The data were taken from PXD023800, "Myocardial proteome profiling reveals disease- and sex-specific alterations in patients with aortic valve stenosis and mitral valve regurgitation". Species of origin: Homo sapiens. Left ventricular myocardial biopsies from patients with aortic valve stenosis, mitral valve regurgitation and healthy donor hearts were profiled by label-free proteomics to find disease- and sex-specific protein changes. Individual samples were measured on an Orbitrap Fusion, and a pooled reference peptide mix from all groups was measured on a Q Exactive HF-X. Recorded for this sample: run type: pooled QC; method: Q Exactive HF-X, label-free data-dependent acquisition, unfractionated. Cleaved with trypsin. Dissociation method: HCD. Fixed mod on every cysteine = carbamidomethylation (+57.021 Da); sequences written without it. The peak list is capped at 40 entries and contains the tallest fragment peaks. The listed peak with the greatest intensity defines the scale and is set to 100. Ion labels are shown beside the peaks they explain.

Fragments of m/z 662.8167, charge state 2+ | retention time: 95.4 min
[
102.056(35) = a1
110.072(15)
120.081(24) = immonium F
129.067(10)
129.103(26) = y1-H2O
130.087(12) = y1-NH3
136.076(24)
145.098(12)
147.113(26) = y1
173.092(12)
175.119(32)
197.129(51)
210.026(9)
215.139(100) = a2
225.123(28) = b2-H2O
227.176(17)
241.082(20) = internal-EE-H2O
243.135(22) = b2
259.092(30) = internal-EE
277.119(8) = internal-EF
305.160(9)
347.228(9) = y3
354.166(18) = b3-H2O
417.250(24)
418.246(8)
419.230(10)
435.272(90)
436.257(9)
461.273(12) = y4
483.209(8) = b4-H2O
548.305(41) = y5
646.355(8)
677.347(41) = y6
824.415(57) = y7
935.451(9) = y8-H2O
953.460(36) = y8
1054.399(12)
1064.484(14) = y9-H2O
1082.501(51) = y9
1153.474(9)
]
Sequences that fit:
* EIEEFESNSLK (prob. 0.99)
Elemental formula: C57H89N13O23
Calculated mass: 1323.6194 Da
Matched intensity: 63%
Protein match: Dual specificity calcium/calmodulin-dependent 3',5'-cyclic nucleotide phosphodiesterase 1C (PDE1C, Q14123)
Neutral mass: 1323.619 Da